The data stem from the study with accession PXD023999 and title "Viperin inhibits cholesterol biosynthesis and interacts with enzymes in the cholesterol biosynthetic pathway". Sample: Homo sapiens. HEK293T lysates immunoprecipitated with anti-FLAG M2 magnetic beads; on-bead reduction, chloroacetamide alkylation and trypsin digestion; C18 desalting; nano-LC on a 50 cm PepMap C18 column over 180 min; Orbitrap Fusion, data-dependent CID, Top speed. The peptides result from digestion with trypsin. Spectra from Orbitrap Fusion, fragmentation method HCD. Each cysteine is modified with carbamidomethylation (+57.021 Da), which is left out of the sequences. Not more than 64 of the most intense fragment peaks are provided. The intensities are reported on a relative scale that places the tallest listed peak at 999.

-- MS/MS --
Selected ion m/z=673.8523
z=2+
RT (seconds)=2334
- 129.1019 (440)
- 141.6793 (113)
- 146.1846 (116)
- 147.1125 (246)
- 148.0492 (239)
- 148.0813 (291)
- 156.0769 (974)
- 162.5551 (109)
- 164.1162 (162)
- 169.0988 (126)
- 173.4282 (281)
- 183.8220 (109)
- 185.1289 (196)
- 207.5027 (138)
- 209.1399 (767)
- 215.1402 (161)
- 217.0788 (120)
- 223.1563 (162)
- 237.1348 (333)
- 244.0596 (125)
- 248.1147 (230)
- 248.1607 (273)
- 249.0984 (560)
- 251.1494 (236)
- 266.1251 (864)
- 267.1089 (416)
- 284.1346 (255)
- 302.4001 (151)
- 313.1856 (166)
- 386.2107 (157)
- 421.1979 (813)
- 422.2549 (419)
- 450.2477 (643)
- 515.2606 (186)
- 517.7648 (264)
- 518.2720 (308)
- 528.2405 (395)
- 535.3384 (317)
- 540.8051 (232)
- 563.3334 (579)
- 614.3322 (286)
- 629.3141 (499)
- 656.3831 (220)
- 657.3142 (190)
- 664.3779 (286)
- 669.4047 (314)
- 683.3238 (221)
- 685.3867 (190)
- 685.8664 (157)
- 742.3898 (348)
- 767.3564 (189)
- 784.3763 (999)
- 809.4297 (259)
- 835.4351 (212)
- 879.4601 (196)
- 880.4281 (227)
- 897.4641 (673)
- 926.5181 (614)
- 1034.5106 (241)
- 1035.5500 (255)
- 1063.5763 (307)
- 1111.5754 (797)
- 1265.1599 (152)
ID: LAQHITYVHQH
Probability correct: 0.99
PTMs: none
Formula: C61H91N19O16
Theoretical neutral mass: 1345.6891 Da
Share of listed intensity explained: 58%
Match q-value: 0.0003
Organism: Homo sapiens
Measured neutral mass: 1345.690 Da
Specificity: one end was not made by the enzyme
Order taken from the database: L1-A2, Y7-V8
Explained peaks:
- y1, 156.0769
- y2, 284.1346
- y3, 421.1979
- y5, 683.3238
- y6, 784.3763
- y7, 897.4641
- y8, 1034.5106
- y8++, 517.7648
- b2, 185.1289
- b3, 313.1856
- b4, 450.2477
- b5, 563.3334
- b6, 664.3779
- b8, 926.5181
- b9, 1063.5763
- y2-H2O, 266.1251
- y2-NH3, 267.1089
- y6-NH3, 767.3564
- y7-H2O, 879.4601
- y7-NH3, 880.4281
- b7-H2O, 809.4297
- a4, 422.2549
- a5, 535.3384
- internal VH-CO, 209.1399
- internal IT, 215.1402
- internal HI-CO, 223.1563
- internal VH, 237.1348
- internal HI, 251.1494
- internal HITY, 515.2606